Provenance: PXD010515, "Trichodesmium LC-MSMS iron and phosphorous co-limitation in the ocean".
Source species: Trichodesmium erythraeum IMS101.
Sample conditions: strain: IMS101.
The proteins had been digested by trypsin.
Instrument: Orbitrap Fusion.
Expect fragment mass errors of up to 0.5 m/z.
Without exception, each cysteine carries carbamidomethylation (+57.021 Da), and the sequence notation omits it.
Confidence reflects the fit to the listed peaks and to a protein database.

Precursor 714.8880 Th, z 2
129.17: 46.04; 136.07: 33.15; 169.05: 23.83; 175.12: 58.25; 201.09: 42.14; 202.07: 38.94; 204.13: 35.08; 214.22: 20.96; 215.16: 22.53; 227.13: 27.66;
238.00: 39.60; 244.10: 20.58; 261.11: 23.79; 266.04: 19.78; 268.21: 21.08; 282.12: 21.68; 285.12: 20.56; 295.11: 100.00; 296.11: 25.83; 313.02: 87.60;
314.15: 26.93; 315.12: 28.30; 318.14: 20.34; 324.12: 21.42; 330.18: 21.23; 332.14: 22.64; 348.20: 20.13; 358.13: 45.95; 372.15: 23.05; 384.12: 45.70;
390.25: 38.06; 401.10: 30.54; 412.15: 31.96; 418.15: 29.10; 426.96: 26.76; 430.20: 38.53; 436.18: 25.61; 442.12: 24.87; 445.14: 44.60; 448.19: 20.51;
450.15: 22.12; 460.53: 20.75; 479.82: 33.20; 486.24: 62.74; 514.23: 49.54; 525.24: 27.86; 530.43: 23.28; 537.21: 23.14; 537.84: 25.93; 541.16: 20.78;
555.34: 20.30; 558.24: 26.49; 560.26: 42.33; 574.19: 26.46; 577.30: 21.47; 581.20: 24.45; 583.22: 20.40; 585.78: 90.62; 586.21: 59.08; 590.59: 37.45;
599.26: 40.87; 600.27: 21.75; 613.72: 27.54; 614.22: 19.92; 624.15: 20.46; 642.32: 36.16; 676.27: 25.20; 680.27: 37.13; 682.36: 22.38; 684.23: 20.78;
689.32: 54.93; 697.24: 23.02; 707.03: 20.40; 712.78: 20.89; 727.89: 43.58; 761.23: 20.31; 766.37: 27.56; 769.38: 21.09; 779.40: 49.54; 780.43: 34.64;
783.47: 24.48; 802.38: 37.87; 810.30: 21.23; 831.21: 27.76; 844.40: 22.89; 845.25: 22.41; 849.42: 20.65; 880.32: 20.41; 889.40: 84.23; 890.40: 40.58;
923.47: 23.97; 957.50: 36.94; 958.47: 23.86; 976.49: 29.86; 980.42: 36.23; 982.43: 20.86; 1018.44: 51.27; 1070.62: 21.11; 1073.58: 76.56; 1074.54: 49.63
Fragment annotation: b5-NH3 = 436.18, y8++ = 445.14, y5-H2O = 558.24, y11++ = 585.78, y6 = 689.32, y7 = 802.38, y8 = 889.40, y8 13C = 890.40, y9 = 976.49, y10 = 1073.58, y10 13C = 1074.54
Ranking: {"NSGPPSSLLTNTIK": "90%"}
Mods: none; Chemical formula: C61H105N17O22; Precursor error: -0.4 ppm; Intensity explained: 17%; Cleavages seen: 6 of 13; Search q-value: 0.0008; Source protein: Extracellular solute-binding protein, family 5 (Tery_3355, Q10Z67); Organism: Trichodesmium erythraeum